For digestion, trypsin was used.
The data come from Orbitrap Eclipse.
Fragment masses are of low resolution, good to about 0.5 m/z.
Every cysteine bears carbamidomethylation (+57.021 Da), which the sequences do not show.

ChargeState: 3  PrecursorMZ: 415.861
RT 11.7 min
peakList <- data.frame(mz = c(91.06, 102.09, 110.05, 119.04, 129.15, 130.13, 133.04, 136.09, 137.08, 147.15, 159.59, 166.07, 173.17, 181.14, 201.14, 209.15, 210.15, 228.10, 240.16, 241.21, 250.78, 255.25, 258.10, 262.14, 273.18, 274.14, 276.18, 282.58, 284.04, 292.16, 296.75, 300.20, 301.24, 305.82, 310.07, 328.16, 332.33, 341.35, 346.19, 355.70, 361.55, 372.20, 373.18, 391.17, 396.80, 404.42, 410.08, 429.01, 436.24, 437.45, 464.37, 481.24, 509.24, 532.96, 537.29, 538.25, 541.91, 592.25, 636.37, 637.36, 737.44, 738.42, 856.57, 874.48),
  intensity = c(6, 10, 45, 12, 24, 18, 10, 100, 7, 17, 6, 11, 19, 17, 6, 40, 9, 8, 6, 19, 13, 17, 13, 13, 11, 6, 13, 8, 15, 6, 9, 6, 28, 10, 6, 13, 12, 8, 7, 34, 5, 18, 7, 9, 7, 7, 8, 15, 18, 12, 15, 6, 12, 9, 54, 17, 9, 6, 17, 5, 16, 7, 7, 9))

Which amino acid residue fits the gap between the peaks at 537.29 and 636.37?
The step is 99.08; valine (V) has residue mass 99.07 and matches it.

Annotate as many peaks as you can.
| m/z | ion |
|---|---|
| 147.15 | y1 |
| 276.18 | y2 |
| 436.24 | y3 |
| 537.29 | y4 |
| 636.37 | y5 |
| 737.44 | y6 |
| 874.48 | y7 |
| 541.91 | y9^2 |
| 301.24 | b2 |
| 372.20 | b3 |
| 509.24 | b4 |
| 255.25 | b4^2 |
| 305.82 | b5^2 |
| 129.15 | y1-H2O |
| 464.37 | y8-H2O^2 |
| 532.96 | y9-H2O^2 |
| 592.25 | b5-H2O |
| 296.75 | b5-H2O^2 |
| 346.19 | b6-H2O^2 |
| 396.80 | b7-H2O^2 |
| 273.18 | a2 |
| 481.24 | a4 |
| 410.08 | parent-H2O^3 |
| 110.05 | imm H |
| 136.09 | imm Y |
| 373.18 | b3 isotope |
| 538.25 | y4 isotope |
| 637.36 | y5 isotope |
| 738.42 | y6 isotope |

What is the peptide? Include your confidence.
{"YHAHTVTCEK": "secure"}

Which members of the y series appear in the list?
y1, y2, y3, y4, y5, y6, y7 and y9.